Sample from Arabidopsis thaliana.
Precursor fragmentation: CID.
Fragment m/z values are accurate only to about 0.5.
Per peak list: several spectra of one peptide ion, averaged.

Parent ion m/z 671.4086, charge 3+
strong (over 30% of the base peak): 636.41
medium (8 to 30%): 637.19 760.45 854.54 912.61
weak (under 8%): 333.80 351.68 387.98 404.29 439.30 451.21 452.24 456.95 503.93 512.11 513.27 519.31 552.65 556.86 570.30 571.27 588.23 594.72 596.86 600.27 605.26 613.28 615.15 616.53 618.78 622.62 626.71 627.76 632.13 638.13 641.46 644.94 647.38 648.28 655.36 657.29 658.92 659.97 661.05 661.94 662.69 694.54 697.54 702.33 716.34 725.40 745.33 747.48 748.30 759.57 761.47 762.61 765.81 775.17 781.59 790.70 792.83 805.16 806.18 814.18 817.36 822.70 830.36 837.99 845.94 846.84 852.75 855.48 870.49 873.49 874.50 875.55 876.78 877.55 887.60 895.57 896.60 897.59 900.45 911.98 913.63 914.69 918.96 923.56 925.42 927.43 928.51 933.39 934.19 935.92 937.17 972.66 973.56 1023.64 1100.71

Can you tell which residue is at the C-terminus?
Lysine (K)

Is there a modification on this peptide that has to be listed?
Yes. Mods: an iTRAQ 8-plex tag on the N-terminus and an iTRAQ 8-plex tag on K13.

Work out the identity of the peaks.
702.33 [y3 +NHK[iTRAQ8plex]], 912.61 [y5 +PI], 747.48 [y11++], 805.16 [y12++ +D], 519.31 [b2 +[iTRAQ8plex]-VD], 647.38 [b4 +GA], 760.45 [b5 +L], 873.49 [b6 +I], 972.66 [b7 +V], 1100.71 [b8 +Q], 781.59 [b12++], 895.57 [y5-NH3], 1023.64 [y6-NH3], 648.28 [b4 isotope], 761.47 [b5 isotope], 874.50 [b6 isotope], 896.60 [y5-NH3 isotope], 913.63 [y5 isotope], 973.56 [b7 isotope]

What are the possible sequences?
[iTRAQ8plex]-VDGALIVQPINHK[iTRAQ8plex] (0.99)